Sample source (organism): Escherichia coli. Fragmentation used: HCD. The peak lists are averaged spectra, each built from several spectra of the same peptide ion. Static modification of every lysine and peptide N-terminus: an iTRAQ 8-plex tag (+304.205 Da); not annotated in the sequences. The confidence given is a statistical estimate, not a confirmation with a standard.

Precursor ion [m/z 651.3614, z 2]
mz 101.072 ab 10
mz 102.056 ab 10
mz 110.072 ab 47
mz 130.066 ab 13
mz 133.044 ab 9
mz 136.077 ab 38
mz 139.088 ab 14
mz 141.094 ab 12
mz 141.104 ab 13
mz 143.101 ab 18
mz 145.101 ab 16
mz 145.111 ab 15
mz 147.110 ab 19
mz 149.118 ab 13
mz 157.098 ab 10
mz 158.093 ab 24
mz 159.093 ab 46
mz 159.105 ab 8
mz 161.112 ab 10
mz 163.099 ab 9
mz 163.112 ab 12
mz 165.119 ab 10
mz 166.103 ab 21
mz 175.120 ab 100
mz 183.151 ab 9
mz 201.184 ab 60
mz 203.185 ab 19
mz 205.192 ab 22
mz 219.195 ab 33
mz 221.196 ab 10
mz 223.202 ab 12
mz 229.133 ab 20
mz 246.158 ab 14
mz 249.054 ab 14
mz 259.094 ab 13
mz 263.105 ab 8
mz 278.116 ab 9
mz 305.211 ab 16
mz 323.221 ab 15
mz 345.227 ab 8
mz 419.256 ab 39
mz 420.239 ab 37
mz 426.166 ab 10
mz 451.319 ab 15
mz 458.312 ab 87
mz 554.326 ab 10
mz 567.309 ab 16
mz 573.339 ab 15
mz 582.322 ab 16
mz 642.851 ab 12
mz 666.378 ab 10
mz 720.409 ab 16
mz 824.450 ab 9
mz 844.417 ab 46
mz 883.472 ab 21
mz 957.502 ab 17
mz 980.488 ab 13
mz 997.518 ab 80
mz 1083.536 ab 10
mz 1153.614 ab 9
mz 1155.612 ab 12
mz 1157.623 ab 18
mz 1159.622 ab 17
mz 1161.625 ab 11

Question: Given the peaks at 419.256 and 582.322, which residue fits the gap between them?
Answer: Measured gap 163.066 versus residue mass 163.063: a match to tyrosine (Y).

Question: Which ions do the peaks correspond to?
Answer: 175.12 is y1; 246.16 is y2; 345.23 is y3; 458.31 is y4; 573.34 is y5; 720.41 is y6; 883.47 is y7; 419.26 is b1; 582.32 is b2; 844.42 is b4; 957.50 is b5; 158.09 is y1-NH3; 229.13 is y2-NH3; 554.33 is a2; 642.85 is precursor-NH3++; 426.17 is internal-YFD; 136.08 is immonium Y; 305.21 is intact tag

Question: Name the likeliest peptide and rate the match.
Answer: NYFDLVAR
Probability correct: 0.99

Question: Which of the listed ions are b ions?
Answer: b1, b2, b4 and b5.

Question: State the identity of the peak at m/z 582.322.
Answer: The peak at m/z 582.322 belongs to b2, i.e. the first 2 residues (NY), charge 1+.

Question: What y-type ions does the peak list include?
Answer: y1, y2, y3, y4, y5, y6 and y7.

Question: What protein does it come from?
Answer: FMN-dependent NADH:quinone oxidoreductase (azoR, P41407), residues 107 to 114.